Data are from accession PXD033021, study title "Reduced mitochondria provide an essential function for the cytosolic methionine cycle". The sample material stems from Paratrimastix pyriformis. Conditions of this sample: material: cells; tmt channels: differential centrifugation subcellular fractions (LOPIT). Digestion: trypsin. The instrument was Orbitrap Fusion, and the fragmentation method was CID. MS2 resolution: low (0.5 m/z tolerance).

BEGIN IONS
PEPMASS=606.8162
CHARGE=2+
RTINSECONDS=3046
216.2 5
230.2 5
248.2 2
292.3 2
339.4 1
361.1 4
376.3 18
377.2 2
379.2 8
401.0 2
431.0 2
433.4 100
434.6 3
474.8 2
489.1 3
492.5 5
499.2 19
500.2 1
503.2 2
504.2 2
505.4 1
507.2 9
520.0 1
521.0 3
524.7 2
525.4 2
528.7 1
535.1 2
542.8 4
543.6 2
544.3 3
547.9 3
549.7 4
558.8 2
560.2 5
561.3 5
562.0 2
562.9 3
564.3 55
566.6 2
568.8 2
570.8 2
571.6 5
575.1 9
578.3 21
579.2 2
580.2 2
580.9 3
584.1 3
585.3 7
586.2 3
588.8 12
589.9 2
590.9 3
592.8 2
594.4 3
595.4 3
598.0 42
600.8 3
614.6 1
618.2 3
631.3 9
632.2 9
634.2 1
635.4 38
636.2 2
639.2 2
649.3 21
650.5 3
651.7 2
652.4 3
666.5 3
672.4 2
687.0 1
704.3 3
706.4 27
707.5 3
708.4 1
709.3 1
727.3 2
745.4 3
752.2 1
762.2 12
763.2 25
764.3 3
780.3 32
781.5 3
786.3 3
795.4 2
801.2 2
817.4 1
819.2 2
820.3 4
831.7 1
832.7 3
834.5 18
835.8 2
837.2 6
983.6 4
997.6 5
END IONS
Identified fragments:
376.3: y1
433.4: y2
564.3: y3
635.4: y4
706.4: y5
834.5: y6
997.6: y7
499.2: y7^2
216.2: b2
379.2: b3
507.2: b4
578.3: b5
649.3: b6
780.3: b7
361.1: b3-H2O
489.1: b4-H2O
560.2: b5-H2O
561.3: b5-NH3
631.3: b6-H2O
632.2: b6-NH3
762.2: b7-H2O
763.2: b7-NH3
820.3: b8-NH3
598.0: parent-H2O^2
377.2: y1 isotope
579.2: b5 isotope
636.2: y4 isotope
707.5: y5 isotope
764.3: b7-NH3 isotope
781.5: b7 isotope
Interpretation: NTYQAAMGK[TMT6plex] (0.99)
Modifications: a TMT 6/10/11-plex tag on K9; Source protein: DNA-directed RNA polymerase subunit beta (PAPYR_7509, A0ABQ8UHD9); Residues: 730-738; Organism: Paratrimastix pyriformis; Order taken from the database: N1-T2